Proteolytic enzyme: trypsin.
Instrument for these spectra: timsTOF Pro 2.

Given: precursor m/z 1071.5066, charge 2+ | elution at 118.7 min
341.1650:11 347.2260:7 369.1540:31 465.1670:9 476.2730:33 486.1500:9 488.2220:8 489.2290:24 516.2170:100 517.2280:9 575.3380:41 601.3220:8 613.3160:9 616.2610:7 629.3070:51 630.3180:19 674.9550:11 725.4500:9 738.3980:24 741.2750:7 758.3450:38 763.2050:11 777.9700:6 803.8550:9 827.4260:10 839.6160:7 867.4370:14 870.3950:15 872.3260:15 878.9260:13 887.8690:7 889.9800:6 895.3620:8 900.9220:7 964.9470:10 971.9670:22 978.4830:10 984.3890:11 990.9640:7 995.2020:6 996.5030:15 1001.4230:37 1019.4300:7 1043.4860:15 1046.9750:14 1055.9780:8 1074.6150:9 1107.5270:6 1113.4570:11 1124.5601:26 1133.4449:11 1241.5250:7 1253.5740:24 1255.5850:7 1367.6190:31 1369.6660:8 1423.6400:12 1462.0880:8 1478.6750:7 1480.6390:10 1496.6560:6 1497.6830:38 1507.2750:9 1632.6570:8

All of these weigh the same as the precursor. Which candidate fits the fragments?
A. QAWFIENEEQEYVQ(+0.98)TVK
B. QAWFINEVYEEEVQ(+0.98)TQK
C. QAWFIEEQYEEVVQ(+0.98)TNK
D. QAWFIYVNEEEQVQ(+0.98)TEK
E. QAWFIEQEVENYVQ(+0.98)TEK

A. In terms of matched b and y ions, the counts are 11 for A, 4 for B, 4 for C, 3 for D and 4 for E.

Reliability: near certain
Peak assignments: y3 = 347.2260; y4 = 476.2730; y5 = 575.3380; y6 = 738.3980; y7 = 867.4370; y9 = 1124.5601; y10 = 1253.5740; y11 = 1367.6190; y12 = 1496.6560; y14^2+ = 878.9260; y15^2+ = 971.9670; y8-17 = 978.4830; y9-17 = 1107.5270; y12-18 = 1478.6750; y14-17^2+ = 870.3950; b3-17 = 369.1540; b4-17 = 516.2170; b5-17 = 629.3070; b6-17 = 758.3450; b8-17 = 1001.4230